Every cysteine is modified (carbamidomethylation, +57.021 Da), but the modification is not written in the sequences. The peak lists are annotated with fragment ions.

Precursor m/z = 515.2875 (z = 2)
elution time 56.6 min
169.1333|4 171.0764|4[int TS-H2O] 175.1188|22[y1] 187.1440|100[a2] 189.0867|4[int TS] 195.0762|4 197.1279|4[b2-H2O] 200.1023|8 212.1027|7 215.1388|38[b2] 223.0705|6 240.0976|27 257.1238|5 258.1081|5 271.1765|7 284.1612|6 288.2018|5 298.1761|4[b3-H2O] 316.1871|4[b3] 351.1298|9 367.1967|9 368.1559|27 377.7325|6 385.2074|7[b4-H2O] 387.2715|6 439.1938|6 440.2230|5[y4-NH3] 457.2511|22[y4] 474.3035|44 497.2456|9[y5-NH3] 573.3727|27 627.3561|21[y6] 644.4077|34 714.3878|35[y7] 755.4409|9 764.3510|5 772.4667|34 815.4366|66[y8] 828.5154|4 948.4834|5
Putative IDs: {"TLTSIGPANR": "good"}
Chemical formula: C43H76N14O15; Monoisotopic mass: 1028.5615 Da; Precursor mass error: -1.0 ppm; Share of listed intensity explained: 53%; Bonds covered: 5 of 9; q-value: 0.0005; Protein match: NADH-quinone oxidoreductase subunit F (nuoF, Q9I0J7); Taxon: Pseudomonas aeruginosa
Likely co-fragmented peptide: EQQAVSVLR, charge 2, m/z 515.29; its peaks: b2 258.1081, y2 288.2018, y3 387.2715, y4 474.3035, y5 573.3727, y6 644.4077, y7 772.4667

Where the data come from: The sample analysed here came from Pseudomonas aeruginosa PAO1. Sample conditions: material: cells; medium: M9 minimal medium; time: 16 h (mid-log phase). Digestion: trypsin. Mass spectrometer: Q Exactive.